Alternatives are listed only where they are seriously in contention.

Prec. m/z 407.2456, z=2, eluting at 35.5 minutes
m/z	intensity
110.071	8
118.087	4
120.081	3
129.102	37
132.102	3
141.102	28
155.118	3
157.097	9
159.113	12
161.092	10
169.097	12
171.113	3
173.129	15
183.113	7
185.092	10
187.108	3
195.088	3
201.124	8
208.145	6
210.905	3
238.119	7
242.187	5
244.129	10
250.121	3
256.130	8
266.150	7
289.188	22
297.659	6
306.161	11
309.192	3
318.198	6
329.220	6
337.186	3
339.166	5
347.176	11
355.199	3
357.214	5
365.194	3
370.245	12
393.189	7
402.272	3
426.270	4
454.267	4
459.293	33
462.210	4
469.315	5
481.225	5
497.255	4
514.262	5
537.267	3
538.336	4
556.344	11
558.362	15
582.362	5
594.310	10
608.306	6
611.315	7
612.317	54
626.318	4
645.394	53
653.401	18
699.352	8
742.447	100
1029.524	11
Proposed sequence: APSVGIKAA
Confidence: firm
Competing matches: none close
Calculated mass: 812.4756 Da
Precursor mass error: +1.3 ppm
Protein match: Proteasome subunit alpha type-2 (PSMA2, P25787)
Protein positions: 33-41
Measured neutral mass: 812.477 Da
Residues the ladder does not order: none
Fragment ions:
110.071	8	unassigned
118.087	4	unassigned
120.081	3	unassigned
129.102	37	int VG-CO
132.102	3	unassigned
141.102	28	a_2
155.118	3	unassigned
157.097	9	int VG
159.113	12	int SV-CO
161.092	10	y_2
169.097	12	b_2
171.113	3	int GI
173.129	15	unassigned
183.113	7	unassigned
185.092	10	int PS
187.108	3	int SV
195.088	3	unassigned
201.124	8	unassigned
208.145	6	unassigned
210.905	3	unassigned
238.119	7	b_3-H2O
242.187	5	int IK
244.129	10	int SVG
250.121	3	unassigned
256.130	8	b_3
266.150	7	unassigned
289.188	22	y_3
297.659	6	unassigned
306.161	11	unassigned
309.192	3	unassigned
318.198	6	b_7-H2O^2
329.220	6	unassigned
337.186	3	b_4-H2O
339.166	5	unassigned
347.176	11	unassigned
355.199	3	b_4
357.214	5	int SVGI
365.194	3	unassigned
370.245	12	int GIKA
393.189	7	unassigned
402.272	3	y_4
426.270	4	unassigned
454.267	4	int PSVGI
459.293	33	y_5
462.210	4	unassigned
469.315	5	unassigned
481.225	5	unassigned
497.255	4	unassigned
514.262	5	unassigned
537.267	3	unassigned
538.336	4	unassigned
556.344	11	unassigned
558.362	15	y_6
582.362	5	int PSVGIK
594.310	10	unassigned
608.306	6	unassigned
611.315	7	unassigned
612.317	54	unassigned
626.318	4	unassigned
645.394	53	y_7
653.401	18	b_7
699.352	8	unassigned
742.447	100	y_8
1029.524	11	unassigned

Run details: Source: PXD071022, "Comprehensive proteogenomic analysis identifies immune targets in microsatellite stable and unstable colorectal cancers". Species of origin: Homo sapiens. Sample details: material: primary tumor tissue (colon); clinical group: colorectal adenocarcinoma; extract: HLA class I peptides (W6/32 immunoprecipitation). Keep in mind that nobody digested this sample with a protease before measuring it. The instrument in this experiment was Orbitrap Ascend.